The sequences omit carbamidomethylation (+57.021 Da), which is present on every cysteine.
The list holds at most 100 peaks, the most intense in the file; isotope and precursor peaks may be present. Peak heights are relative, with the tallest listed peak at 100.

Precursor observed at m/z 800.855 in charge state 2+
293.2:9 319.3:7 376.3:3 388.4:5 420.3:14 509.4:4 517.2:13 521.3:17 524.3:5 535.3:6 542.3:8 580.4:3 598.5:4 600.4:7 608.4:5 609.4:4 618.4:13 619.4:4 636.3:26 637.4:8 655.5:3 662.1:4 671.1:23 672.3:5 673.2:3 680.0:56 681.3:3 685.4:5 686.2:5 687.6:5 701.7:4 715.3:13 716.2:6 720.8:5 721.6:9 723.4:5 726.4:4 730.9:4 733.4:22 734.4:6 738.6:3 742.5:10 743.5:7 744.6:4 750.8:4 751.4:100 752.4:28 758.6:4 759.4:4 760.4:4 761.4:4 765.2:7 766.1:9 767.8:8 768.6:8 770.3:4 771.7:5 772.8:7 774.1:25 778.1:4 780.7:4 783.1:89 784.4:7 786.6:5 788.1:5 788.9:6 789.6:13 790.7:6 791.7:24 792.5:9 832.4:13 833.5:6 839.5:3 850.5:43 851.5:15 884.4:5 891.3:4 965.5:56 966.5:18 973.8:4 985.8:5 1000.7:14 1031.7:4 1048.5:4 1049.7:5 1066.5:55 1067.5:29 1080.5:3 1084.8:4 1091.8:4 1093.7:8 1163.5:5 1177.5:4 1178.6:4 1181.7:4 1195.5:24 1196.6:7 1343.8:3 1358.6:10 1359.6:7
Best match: ELYETDVDDTTSGR
ID confidence: 99%
Alternative assignments: none found
Modified residues: none
Calculated monoisotopic mass: 1599.6900 Da
Bonds covered: 8 of 13
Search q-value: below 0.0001
Protein match: Tetratricopeptide repeat protein 7B (CGI_10017101, K1R4W2)
Protein positions: 559-572
Organism: Magallana gigas
Precursor neutral mass: 1599.695 Da
Order taken from the database: E1-L2, V7-D9, S12-R14
Marked peaks: 319.3 is y3; 420.3 is y4; 517.2 is b4-H2O; 521.3 is y5; 535.3 is b4; 608.4 is a5; 618.4 is b5-H2O or y6-H2O; 636.3 is y6 or b5; 671.1 is y12-H2O++; 680.0 is y12++; 723.4 is a6; 733.4 is b6-H2O or y7-H2O; 751.4 is y7 or b6; 832.4 is b7-H2O or y8-H2O; 850.5 is y8; 851.5 is y8 M+1; 965.5 is y9; 966.5 is y9 M+1; 1048.5 is y10-H2O; 1066.5 is y10; 1067.5 is y10 M+1; 1080.5 is b9; 1163.5 is b10-H2O; 1177.5 is y11-H2O; 1195.5 is y11; 1196.6 is y11 M+1; 1358.6 is y12; 1359.6 is y12 M+1

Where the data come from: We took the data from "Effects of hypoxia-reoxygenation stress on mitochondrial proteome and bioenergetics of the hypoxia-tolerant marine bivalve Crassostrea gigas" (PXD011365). In terms of species, the sample is from Magallana gigas. The sample: material: gill mitochondria; extract: phosphoprotein-enriched mitochondrial proteins. Protease: trypsin. Fragment m/z values are accurate only to about 0.5.